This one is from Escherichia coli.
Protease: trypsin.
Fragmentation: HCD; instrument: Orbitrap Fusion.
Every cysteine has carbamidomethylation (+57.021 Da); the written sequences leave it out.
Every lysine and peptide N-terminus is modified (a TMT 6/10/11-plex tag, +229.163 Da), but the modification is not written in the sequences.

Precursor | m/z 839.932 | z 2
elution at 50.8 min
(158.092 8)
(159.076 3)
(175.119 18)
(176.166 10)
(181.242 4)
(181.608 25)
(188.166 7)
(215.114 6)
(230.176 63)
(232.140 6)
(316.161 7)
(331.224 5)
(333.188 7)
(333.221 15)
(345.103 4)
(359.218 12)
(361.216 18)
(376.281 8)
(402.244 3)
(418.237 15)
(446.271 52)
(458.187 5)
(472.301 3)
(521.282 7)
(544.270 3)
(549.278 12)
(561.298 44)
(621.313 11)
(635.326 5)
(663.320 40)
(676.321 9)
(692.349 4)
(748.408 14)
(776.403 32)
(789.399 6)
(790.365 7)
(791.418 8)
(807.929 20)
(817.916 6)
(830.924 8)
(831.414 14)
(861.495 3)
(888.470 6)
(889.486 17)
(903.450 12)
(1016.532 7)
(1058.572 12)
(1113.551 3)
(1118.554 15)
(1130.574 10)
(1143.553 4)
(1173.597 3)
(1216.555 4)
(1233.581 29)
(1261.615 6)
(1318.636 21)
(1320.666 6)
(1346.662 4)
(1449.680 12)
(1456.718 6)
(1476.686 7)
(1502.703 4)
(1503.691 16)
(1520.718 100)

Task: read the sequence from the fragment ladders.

The neutral mass of the precursor (m/z 839.932, 2+) is 1677.849 Da.

y ions, from the C-terminus, starting at water plus a proton (19.018):
y1 175.119: +156.101 = R
y2 232.140: +57.021 = G
y3 333.188: +101.048 = T
y4 446.271: +113.083 = L/I
y5 561.298: +115.027 = D
y6 676.321: +115.023 = D
y7 790.365: +114.044 = N
y8 903.450: +113.085 = L/I
y9 1016.532: +113.082 = L/I
y10 1130.574: +114.042 = N
y11 1261.615: +131.041 = M
y12 1318.636: +57.021 = G
Going from the last y ion to the whole peptide (MH+): 360.22 = M with the terminal +229.16

The b-ion series, read from the N-terminus, with a start of 1.007 (one proton):
b1 361.216: +360.209 = M with the terminal +229.16
b2 418.237: +57.021 = G
b3 549.278: +131.041 = M
b4 663.320: +114.042 = N
b5 776.403: +113.083 = L/I
b6 889.486: +113.083 = L/I
b8 1118.554: +229.068 = a gap (could be D + N, in either order)
b9 1233.581: +115.027 = D
b10 1346.662: +113.081 = L/I
Subtract the last b ion from the whole peptide (MH+, less water): 314.18 = a stretch that the mass alone does not identify

Sequence matched: MGMNIINDDITGR (theoretical mass 1677.838 Da). The mass differences alone cannot distinguish L from I.

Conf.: 99%
Peak identities: 158.092 = y1-NH3, 159.076 = int TG, 175.119 = y1, 215.114 = y2-NH3, 232.140 = y2, 316.161 = y3-NH3, 333.188 = y3, 333.221 = a1, 345.103 = int NDD, 361.216 = b1, 418.237 = b2, 446.271 = y4, 458.187 = int INDD, 521.282 = a3, 544.270 = y5-NH3, 549.278 = b3, 561.298 = y5, 663.320 = b4, 676.321 = y6, 748.408 = a5, 776.403 = b5, 790.365 = y7, 830.924 = p-H2O²⁺, 831.414 = p-NH3²⁺, 889.486 = b6, 903.450 = y8, 1016.532 = y9, 1113.551 = y10-NH3, 1118.554 = b8, 1130.574 = y10, 1216.555 = b9-NH3, 1233.581 = b9, 1261.615 = y11, 1318.636 = y12, 1346.662 = b10